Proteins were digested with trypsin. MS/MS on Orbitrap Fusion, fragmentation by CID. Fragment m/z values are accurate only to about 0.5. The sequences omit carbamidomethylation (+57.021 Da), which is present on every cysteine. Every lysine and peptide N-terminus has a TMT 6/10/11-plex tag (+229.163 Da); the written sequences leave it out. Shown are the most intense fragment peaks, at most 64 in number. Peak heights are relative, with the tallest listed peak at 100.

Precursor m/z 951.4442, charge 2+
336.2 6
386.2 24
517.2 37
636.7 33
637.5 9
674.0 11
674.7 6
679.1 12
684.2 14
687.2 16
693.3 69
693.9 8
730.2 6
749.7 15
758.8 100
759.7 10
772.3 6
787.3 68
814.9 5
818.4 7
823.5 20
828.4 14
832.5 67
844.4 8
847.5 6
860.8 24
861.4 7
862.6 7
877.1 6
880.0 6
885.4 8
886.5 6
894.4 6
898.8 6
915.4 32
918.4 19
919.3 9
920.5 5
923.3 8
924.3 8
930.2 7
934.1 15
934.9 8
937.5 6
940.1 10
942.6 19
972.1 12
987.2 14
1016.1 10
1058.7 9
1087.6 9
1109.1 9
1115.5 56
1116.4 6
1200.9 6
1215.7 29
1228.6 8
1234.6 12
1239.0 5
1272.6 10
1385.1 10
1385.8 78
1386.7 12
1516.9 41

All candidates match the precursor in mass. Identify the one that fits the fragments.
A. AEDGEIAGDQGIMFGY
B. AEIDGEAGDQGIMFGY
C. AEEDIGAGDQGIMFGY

C fits best.

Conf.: high, 99%
Assigned peaks:
1385.8	b12
787.3	b5
1115.5	y11
1516.9	b13
517.2	y4
915.4	b7
1215.7	b10
386.2	y3
942.6	precursor-H2O 2+
687.2	y6
987.2	y9
1386.7	b12 M+1
1272.6	b11
1087.6	b9
844.4	b6
1228.6	y12
930.2	y8
1116.4	y11 M+1